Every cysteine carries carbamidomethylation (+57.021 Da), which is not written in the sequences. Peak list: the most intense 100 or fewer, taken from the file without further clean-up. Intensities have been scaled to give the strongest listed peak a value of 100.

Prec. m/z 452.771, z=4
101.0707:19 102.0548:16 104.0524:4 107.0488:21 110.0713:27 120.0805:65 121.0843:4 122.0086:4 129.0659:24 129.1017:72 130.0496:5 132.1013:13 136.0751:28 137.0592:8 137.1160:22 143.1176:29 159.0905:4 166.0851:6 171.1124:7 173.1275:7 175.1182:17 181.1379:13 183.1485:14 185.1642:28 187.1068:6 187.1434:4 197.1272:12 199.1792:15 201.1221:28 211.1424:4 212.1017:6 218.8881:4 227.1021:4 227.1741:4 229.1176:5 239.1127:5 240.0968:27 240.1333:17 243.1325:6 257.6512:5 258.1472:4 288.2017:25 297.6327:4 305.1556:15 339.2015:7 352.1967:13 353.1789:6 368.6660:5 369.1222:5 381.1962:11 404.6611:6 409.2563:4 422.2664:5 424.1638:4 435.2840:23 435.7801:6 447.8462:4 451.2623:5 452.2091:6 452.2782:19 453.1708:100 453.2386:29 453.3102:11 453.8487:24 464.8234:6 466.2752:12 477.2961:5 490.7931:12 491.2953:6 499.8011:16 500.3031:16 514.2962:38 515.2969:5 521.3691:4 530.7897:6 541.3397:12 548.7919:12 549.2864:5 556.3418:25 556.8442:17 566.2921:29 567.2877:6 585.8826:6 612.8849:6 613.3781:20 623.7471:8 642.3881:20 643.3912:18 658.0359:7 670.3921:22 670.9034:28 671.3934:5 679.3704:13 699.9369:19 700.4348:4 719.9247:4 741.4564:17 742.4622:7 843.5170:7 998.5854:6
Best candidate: QQLVDIIEKVKPEIR [99%]
Mods: none | Molecular formula: C81H142N22O24 | Explained intensity: 31% | Species: Homo sapiens | Order not shown by the fragments: Q1-L3, P12-E13
Peak annotations:
  101.0707 a1
  102.0548 imm. E
  175.1182 y1
  239.1127 b2-H2O
  240.0968 b2-NH3
  257.6512 y4²⁺
  288.2017 y2
  352.1967 b3-H2O
  353.1789 b3-NH3
  435.2840 y7²⁺
  490.7931 y8-H2O²⁺
  491.2953 y8-H2O²⁺+i
  499.8011 y8²⁺
  500.3031 y8²⁺+i
  514.2962 y4
  515.2969 y4+i
  556.3418 y9²⁺
  556.8442 y9²⁺+i
  566.2921 b5-H2O
  612.8849 y10²⁺
  642.3881 y5
  643.3912 y5+i
  670.3921 y11²⁺
  679.3704 b6-H2O
  719.9247 y12²⁺
  741.4564 y6
  742.4622 y6+i
  998.5854 y8

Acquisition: Organism: Homo sapiens. Sample conditions: material: cell lysate; method: SILAC, Q Exactive; silac pair: MCF-10A vs MCF-7. Fragmentation was done with HCD.